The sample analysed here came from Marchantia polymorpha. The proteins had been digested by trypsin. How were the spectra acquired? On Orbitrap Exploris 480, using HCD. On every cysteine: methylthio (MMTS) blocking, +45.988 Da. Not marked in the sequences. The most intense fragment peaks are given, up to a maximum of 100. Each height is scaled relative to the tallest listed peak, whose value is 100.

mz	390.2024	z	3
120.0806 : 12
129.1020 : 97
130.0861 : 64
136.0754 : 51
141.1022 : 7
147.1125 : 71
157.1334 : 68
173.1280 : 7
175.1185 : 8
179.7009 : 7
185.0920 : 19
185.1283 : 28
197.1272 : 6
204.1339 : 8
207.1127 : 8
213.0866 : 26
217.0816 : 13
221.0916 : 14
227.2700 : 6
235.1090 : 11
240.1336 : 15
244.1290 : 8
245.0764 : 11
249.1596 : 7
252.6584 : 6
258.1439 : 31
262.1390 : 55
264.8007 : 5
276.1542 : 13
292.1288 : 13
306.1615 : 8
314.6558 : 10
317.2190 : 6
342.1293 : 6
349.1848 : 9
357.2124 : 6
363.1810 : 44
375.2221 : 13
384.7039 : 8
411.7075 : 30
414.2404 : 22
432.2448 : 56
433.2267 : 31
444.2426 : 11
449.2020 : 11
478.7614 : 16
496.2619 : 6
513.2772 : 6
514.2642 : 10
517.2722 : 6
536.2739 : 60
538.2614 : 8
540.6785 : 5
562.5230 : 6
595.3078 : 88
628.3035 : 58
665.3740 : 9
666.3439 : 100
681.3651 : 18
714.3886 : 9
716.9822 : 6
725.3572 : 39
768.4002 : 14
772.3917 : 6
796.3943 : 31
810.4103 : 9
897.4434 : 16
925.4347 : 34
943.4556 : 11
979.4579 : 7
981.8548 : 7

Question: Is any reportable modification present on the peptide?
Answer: Modifications to report: none.

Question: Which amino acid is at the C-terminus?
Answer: That is lysine (K).

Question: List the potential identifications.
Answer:
#1 PDELRNPAEK - 0.99

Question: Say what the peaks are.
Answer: {"129.1020": "y1-H2O", "147.1125": "y1", "130.0861": "y1-NH3", "536.2739": "y9++", "363.1810": "b6++", "725.3572": "b6", "258.1439": "y2-H2O", "411.7075": "b7++", "213.0866": "b2", "414.2404": "y7++", "185.0920": "a2", "478.7614": "y8++", "276.1542": "y2", "444.2426": "y4", "514.2642": "internal DELR", "349.1848": "y6-NH3++", "714.3886": "y6", "306.1615": "b5++", "513.2772": "internal ELRN", "342.1293": "b3"}

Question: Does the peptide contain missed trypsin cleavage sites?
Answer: Cleavage did not occur after R5; the total is 1.

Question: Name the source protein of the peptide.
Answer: Pyruvate dehydrogenase E1 component subunit alpha (AXG93_1052s1020, A0A176VU04), residues 337 to 346.

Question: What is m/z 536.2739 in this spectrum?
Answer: The ion y9++ gives the peak at m/z 536.2739; it corresponds to the last 9 residues (DELRNPAEK), charge 2+.

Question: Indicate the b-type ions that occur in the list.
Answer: b2, b3, b5, b6 and b7.